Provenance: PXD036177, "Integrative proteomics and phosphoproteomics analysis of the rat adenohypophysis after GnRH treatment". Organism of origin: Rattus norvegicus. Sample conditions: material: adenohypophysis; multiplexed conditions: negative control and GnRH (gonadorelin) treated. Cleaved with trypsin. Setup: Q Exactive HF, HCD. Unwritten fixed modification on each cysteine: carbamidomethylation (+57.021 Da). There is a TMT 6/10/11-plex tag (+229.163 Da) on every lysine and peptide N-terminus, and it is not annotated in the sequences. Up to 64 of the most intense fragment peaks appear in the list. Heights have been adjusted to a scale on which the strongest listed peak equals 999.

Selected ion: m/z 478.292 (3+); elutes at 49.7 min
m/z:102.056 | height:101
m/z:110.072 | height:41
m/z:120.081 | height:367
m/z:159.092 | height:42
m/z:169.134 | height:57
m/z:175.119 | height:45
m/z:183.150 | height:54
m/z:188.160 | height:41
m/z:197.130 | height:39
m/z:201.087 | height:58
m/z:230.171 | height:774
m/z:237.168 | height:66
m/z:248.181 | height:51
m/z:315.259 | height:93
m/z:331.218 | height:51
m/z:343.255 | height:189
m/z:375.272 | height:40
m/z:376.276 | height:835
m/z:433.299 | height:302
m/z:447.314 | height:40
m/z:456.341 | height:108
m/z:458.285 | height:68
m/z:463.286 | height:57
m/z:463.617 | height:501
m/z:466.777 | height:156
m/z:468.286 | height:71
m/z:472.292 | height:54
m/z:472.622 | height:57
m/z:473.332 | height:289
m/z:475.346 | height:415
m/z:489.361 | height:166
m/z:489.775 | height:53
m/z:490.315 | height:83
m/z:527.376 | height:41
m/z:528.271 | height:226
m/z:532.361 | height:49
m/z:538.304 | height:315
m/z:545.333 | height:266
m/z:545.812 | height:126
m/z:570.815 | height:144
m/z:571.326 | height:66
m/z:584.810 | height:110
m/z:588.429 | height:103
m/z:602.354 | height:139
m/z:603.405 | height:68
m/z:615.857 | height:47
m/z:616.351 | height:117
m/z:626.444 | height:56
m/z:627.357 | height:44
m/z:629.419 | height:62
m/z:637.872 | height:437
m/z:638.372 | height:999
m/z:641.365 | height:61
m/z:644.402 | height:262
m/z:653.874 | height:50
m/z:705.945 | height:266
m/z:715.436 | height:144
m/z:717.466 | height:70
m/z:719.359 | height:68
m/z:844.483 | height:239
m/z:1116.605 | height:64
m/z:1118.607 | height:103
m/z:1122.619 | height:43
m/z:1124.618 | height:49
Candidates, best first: {"IFIDNQPK": "more likely than not, 80%", "IFPENNIK": "less likely, 10%"}
Different peptides fit this precursor.
Precursor neutral mass: 1431.854 Da
Peaks accounted for, assuming the first:
mz,ion
376.28,y1 +K
473.33,y2 +P
237.17,y2++
715.44,y4 +NQ
545.81,y7++ +FID
343.26,b1 +I
490.32,b2 +F
603.41,b3 +I
315.26,a1
472.29,p-H2O+++
472.62,p-NH3+++
120.08,Imm-F
230.17,whole tag